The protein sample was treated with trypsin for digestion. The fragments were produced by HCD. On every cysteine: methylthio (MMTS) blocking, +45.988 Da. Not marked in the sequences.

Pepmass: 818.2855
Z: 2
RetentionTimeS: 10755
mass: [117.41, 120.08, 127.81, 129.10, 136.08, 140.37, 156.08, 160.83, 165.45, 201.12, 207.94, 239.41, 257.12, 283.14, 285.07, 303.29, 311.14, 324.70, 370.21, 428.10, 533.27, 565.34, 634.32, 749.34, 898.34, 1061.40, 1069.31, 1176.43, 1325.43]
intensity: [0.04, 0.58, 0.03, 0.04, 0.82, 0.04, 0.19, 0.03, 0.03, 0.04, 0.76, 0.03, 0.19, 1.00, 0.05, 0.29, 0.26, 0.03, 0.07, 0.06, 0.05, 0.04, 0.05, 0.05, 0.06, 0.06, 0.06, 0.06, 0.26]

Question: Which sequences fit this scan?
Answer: FYCDYCDTYLTH
Match confidence: confident

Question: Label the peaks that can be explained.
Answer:
| m/z | ion |
|---|---|
| 156.08 | y1 |
| 257.12 | y2 |
| 370.21 | y3 |
| 533.27 | y4 |
| 634.32 | y5 |
| 749.34 | y6 |
| 898.34 | y7 |
| 1061.40 | y8 |
| 1176.43 | y9 |
| 1325.43 | y10 |
| 311.14 | b2 |
| 283.14 | a2 |
| 428.10 | int YCD |
| 120.08 | F immonium |
| 136.08 | Y immonium |

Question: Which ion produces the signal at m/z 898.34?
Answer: The m/z 898.34 peak is y7, meaning the last 7 residues (CDTYLTH), charge 1+.

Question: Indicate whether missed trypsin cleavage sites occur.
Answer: It has none.

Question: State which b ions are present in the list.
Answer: b2.